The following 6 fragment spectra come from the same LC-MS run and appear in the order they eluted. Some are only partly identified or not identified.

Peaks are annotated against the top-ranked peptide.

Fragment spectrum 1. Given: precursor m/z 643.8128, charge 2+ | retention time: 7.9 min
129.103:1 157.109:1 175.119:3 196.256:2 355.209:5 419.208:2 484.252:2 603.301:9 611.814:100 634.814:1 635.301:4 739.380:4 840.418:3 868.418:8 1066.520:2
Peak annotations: 157.109 y1-H2O, 175.119 y1, 355.209 y3-CH4SO, 419.208 y3, 484.252 y4-CH4SO, 611.814 precursor-CH4SO++, 634.814 precursor-H2O++, 635.301 precursor-NH3++, 739.380 b7, 840.418 a8, 868.418 b8, 1066.520 y10-CH4SO
ID: REGPIGEEPM(+15.99)R, 80%

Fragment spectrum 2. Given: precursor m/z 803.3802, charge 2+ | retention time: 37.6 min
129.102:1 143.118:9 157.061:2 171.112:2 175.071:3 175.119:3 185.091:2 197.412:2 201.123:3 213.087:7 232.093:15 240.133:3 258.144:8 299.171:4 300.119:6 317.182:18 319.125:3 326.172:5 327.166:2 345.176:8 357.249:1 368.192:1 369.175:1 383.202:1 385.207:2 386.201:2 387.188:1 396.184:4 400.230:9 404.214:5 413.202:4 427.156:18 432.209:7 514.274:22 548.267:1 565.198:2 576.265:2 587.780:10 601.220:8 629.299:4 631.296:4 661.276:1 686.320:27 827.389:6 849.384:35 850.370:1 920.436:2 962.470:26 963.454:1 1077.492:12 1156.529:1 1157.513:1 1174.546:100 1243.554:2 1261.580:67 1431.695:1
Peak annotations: 143.118 GI-CO internal, 157.061 b2-H2O, 171.112 GI internal, 175.071 b2, 175.119 y1, 185.091 SP internal, 201.123 IS internal, 213.087 PD internal, 232.093 b3, 240.133 SGI-H2O internal, 258.144 SGI internal, 300.119 SPD internal, 317.182 a4, 326.172 PDL internal, 327.166 b4-H2O, 345.176 b4, 383.202 y3-NH3, 400.230 y3, 404.214 a5, 413.202 ISPD internal, 432.209 b5, 514.274 y4, 587.780 y10++, 629.299 y5, 631.296 y11++, 686.320 y6, 849.384 y7, 920.436 b9, 962.470 y8, 1077.492 y9, 1156.529 y10-H2O, 1157.513 y10-NH3, 1174.546 y10, 1261.580 y11, 1431.695 y13
ID: SSGISPDLYGDNPQR, 99%
Explained intensity: 87% | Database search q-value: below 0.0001 | Residues whose order the peaks leave open: P13-Q14

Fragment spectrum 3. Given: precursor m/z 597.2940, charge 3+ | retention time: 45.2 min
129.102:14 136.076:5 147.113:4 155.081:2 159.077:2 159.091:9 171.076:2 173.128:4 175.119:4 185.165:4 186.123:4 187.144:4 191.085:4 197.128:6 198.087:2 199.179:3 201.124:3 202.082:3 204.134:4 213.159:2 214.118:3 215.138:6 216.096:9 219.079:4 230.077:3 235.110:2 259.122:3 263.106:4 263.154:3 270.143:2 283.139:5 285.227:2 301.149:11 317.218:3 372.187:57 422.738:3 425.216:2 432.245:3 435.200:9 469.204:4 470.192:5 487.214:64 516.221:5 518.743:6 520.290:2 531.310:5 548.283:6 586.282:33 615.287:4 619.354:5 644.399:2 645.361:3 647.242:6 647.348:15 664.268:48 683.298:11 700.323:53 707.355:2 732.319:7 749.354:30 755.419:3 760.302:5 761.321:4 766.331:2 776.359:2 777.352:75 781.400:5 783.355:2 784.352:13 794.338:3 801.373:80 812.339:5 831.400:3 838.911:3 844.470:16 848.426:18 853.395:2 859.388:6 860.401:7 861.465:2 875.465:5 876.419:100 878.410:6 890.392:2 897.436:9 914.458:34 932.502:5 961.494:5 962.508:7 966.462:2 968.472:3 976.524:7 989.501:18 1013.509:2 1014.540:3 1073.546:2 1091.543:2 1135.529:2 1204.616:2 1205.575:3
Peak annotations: 129.102 y1-H2O, 136.076 immonium Y, 147.113 y1, 185.165 IV-CO internal, 186.123 y2-H2O, 187.144 IT-CO internal, 197.128 IT-H2O internal, 198.087 TN-H2O internal, 202.082 a2, 204.134 y2, 213.159 IV internal, 214.118 NV internal, 215.138 IT internal, 216.096 TN internal, 230.077 b2, 283.139 y3-H2O, 301.149 y3, 372.187 y4, 435.200 DYR internal, 469.204 y5-H2O, 470.192 y5-NH3, 487.214 y5, 548.283 YRDI internal, 586.282 y6, 647.242 b5-NH3, 664.268 b5, 683.298 y7-NH3, 700.323 y7, 749.354 a6, 777.352 b6, 783.355 y8-H2O, 784.352 y8-NH3, 801.373 y8, 848.426 a7, 859.388 b7-NH3, 876.419 b7, 897.436 y9-NH3, 914.458 y9, 989.501 b8
ID: NDYRDIVITNVDAN(-17.03)GK, 75%

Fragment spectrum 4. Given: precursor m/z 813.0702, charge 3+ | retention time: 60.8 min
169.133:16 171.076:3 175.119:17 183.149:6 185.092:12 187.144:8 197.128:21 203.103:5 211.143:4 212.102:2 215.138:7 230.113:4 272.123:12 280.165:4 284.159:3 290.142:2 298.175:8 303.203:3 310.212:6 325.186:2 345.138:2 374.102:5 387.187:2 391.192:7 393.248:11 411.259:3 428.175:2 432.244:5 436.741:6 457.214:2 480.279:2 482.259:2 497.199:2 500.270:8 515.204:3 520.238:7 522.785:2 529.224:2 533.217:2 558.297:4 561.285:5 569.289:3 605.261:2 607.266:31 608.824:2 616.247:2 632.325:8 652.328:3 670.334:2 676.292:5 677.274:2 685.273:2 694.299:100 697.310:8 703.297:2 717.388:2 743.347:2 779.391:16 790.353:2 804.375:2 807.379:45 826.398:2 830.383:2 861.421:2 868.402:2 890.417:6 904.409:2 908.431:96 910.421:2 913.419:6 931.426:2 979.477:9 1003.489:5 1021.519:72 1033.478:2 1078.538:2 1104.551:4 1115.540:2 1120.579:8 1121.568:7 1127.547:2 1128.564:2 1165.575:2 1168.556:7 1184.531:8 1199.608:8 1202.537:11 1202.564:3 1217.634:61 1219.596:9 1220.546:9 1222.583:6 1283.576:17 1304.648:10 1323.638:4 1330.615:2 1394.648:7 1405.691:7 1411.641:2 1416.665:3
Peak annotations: 169.133 PV-CO internal, 175.119 y1, 183.149 PI-CO internal, 185.092 b2-H2O, 187.144 LT-CO internal, 197.128 PV internal, 203.103 b2, 211.143 PI internal, 212.102 TQ-H2O internal, 215.138 LT internal, 230.113 TQ internal, 272.123 b3-H2O, 280.165 SPI-H2O internal, 284.159 SPV internal, 290.142 y2, 298.175 SPI internal, 310.212 PVL internal, 345.138 N(+0.98)TQ internal, 387.187 b4, 391.192 y3, 411.259 PVLT internal, 482.259 b5-H2O, 500.270 b5, 520.238 y4, 569.289 b6-H2O, 607.266 y5, 670.334 b7-H2O, 676.292 y6-H2O, 677.274 y6-NH3, 694.299 y6, 790.353 y7-NH3, 807.379 y7, 890.417 y8-H2O, 904.409 b9, 908.431 y8, 1003.489 y9-H2O, 1021.519 y9, 1115.540 b11-H2O, 1120.579 y10, 1168.556 y22++, 1199.608 y11-H2O, 1202.564 b12-H2O, 1217.634 y11, 1220.546 b12, 1304.648 y12, 1405.691 y13, 1416.665 b14
ID: TTSPISTN(+0.98)TQTSPVLTISSETDR, 85% / TTSPISTNTQ(+0.98)TSPVLTISSETDR, 10%
Explained intensity: 75% | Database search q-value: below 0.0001 | Residues whose order the peaks leave open: S3-P4, S6-T9

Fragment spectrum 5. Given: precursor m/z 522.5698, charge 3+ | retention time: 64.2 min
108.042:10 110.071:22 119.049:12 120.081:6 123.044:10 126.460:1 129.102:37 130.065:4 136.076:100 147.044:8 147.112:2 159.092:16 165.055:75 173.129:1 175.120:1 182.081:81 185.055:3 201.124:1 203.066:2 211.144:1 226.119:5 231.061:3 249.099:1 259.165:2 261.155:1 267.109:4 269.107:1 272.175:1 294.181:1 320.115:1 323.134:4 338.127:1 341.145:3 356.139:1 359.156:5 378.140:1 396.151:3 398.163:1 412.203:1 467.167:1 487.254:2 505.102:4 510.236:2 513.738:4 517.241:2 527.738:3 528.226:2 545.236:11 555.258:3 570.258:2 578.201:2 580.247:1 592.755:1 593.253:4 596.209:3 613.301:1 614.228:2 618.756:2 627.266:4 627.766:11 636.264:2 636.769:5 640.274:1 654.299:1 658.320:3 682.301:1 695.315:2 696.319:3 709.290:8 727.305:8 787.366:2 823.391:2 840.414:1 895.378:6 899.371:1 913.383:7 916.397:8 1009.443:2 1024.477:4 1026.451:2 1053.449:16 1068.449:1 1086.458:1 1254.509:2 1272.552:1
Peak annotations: 110.071 immonium H, 136.076 immonium Y, 159.092 immonium W, 173.129 SL-CO internal, 182.081 y1, 201.124 SL internal, 203.066 a2, 231.061 b2, 249.099 EH-H2O internal, 267.109 EH internal, 269.107 HM internal, 338.127 HMS-H2O internal, 341.145 b3-H2O, 356.139 HMS internal, 359.156 b3, 378.140 EEH-H2O internal, 396.151 EEH internal, 517.241 a4, 545.236 b4, 592.755 b9++, 627.266 b10-H2O++, 636.264 b10++, 658.320 b5, 787.366 b6, 899.371 b7-NH3, 916.397 b7, 1254.509 b10-NH3
ID: DDKWLEEHMSLY, 99%
Explained intensity: 48% | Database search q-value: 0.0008 | Residues whose order the peaks leave open: H8-M9

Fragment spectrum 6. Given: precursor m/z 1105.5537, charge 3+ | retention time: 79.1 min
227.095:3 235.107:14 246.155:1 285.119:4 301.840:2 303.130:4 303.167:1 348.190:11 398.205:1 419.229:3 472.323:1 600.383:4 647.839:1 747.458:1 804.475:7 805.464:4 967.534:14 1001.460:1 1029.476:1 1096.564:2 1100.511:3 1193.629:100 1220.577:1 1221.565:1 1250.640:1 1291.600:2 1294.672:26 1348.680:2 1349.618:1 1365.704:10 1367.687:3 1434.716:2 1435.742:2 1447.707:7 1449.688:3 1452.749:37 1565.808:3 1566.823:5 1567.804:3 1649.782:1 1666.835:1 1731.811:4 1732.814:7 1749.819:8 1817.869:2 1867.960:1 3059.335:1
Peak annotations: 235.107 b2, 246.155 y2, 285.119 SNT-H2O internal, 303.130 SNT internal, 348.190 b3, 419.229 b4, 472.323 y4, 600.383 y6, 647.839 y12++, 747.458 y7, 804.475 y8, 967.534 y9, 1096.564 y10, 1193.629 y11, 1220.577 b11, 1291.600 b12, 1294.672 y12, 1348.680 y13-NH3, 1349.618 b26-NH3++, 1365.704 y13, 1434.716 y14-H2O, 1435.742 y14-NH3, 1447.707 b14, 1452.749 y14, 1565.808 y15, 1566.823 y15 13C, 1731.811 b17-H2O, 1732.814 b17-NH3, 1749.819 b17, 1867.960 y18
ID: AYIANSIEKDN(+0.98)AGVSNTISATPEYGFGALLAR, 50% / AYIAN(+0.98)SIEKDNAGVSNTISATPEYGFGALLAR, 40%

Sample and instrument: Sample organism: Sordaria macrospora. Sample details: strain: R19027 (wild type); genotype: wild type; genome: PRJNA391581; material: mycelium; time: 7 days; medium: BMM liquid medium; method: trypsin digestion, pH 8. enzyme=trypsin.